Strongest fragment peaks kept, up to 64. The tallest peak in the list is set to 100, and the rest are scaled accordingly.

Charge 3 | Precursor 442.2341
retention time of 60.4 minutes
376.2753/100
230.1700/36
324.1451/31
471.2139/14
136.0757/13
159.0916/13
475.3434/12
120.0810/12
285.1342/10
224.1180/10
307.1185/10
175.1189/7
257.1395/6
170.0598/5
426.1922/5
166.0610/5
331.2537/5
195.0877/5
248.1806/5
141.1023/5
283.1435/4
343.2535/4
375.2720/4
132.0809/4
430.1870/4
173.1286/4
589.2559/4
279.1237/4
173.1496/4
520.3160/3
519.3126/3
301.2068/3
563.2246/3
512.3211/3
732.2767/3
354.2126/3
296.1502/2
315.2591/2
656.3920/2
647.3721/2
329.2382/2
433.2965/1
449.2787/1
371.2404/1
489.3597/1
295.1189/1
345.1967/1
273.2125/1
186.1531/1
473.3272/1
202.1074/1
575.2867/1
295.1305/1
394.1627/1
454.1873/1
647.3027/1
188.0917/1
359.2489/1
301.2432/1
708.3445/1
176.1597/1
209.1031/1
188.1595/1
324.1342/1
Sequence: WHFYDTVK[TMT6plex]
Posterior probability: 95%
Modifications: a TMT 6/10/11-plex tag on K8
Elemental formula: C62[13C]4H90N13[15N]O15
Precursor mass error: -0.7 ppm
Matched intensity: 63%
From protein: Succinate dehydrogenase [ubiquinone] flavoprotein subunit, mitochondrial (Sdha, Q8K2B3)
Taxon: Mus musculus
Observed mass: 1323.680 Da
Peaks accounted for: immonium F = 120.0810 | immonium Y = 136.0757 | immonium W = 159.0916 | intact tag = 230.1700 | HF-CO internal = 257.1395 | HF internal = 285.1342 | a2 = 296.1502 | b2 = 324.1451 | y1-NH3 = 359.2489 | y1 = 376.2753 | b3 = 471.2139 | y2 = 475.3434 | HFYD internal = 563.2246

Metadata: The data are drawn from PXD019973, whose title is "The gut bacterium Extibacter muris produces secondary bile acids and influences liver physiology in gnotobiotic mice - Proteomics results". The sample was sourced from Mus musculus. Digest: trypsin. Which instrument? Q Exactive HF.